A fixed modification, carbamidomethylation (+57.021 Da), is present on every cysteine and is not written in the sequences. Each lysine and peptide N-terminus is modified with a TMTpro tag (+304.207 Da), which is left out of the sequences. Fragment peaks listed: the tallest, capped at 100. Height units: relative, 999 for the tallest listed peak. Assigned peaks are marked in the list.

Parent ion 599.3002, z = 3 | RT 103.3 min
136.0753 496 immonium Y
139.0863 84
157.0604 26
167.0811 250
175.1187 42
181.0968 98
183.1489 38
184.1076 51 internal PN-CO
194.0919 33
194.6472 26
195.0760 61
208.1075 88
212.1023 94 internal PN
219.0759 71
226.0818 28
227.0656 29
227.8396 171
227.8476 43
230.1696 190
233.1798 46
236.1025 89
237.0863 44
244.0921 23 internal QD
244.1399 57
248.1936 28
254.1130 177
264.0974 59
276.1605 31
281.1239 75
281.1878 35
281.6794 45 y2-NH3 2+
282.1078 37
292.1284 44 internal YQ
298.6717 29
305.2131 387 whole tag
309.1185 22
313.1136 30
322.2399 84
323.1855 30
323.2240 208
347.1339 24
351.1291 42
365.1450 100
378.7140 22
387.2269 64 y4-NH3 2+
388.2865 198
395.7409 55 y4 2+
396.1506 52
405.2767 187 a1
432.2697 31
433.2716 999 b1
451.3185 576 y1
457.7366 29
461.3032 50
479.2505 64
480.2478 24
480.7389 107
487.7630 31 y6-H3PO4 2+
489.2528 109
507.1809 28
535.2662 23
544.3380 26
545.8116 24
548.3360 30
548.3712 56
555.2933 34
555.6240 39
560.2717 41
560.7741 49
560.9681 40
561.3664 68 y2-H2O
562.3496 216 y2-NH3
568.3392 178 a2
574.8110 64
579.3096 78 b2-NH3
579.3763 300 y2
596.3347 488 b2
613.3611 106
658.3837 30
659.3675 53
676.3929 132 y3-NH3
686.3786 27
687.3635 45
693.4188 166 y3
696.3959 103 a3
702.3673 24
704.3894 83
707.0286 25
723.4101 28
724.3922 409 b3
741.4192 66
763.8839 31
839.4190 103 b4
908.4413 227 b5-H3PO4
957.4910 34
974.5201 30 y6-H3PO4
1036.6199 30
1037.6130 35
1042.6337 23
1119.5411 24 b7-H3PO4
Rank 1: QYQDS[Phospho]PNQK
Certainty: very strong
PTMs: phosphorylation on S5; Molecular formula: C62[13C]14H121N16[15N]4O27P; Theoretical neutral mass: 1794.8799 Da; Matched intensity: 56%; Bond coverage: 8 of 8; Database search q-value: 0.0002; Protein match: m7GpppN-mRNA hydrolase (DCP2, Q8IU60); Location: 325-333

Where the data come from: The sample material stems from Homo sapiens. Recorded for this sample: method: TMTpro 18-plex, Orbitrap HCD MS2. Digestion: trypsin. Peptides were fragmented with HCD.